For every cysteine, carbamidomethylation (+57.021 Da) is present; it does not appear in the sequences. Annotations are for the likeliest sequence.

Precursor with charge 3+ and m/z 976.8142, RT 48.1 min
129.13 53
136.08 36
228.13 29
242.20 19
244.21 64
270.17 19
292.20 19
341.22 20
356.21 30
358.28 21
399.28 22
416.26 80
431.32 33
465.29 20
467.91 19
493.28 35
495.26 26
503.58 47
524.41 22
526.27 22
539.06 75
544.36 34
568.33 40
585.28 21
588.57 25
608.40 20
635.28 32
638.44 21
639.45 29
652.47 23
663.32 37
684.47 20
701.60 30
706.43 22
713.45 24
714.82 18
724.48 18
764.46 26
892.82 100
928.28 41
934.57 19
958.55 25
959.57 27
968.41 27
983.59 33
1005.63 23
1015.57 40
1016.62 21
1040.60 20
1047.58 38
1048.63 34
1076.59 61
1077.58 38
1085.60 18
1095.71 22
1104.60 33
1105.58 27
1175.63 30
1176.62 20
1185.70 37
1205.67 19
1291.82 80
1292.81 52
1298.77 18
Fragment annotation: 495.26 y4; 608.40 y5; 764.46 y7; 1047.58 y10; 524.41 y10^2+; 1104.60 y11; 1205.67 y12; 934.57 b8; 467.91 b8^2+; 1005.63 b9; 503.58 b9^2+; 1076.59 b10; 539.06 b10^2+; 1175.63 b11; 588.57 b11^2+; 652.47 b12^2+; 129.13 y1-18; 136.08 imm Y; 1077.58 b10 M+1; 1105.58 y11 M+1; 1176.62 b11 M+1
Candidate sequences:
1. VTYKPSEEAAVQVAYSTGPGEGVIM(+15.99)SNK (confidence 90%)
Elemental formula: C127H202N32O45S
Calculated monoisotopic mass: 2927.4223 Da
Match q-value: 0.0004
Organism: Exaiptasia diaphana

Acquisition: Sampled organism(s): Exaiptasia diaphana. Conditions of this sample: material: host tissue fraction (symbionts removed). The proteins were cleaved with trypsin. Spectra were recorded on Orbitrap Fusion Lumos using HCD fragmentation. MS2 resolution: low (0.5 m/z tolerance).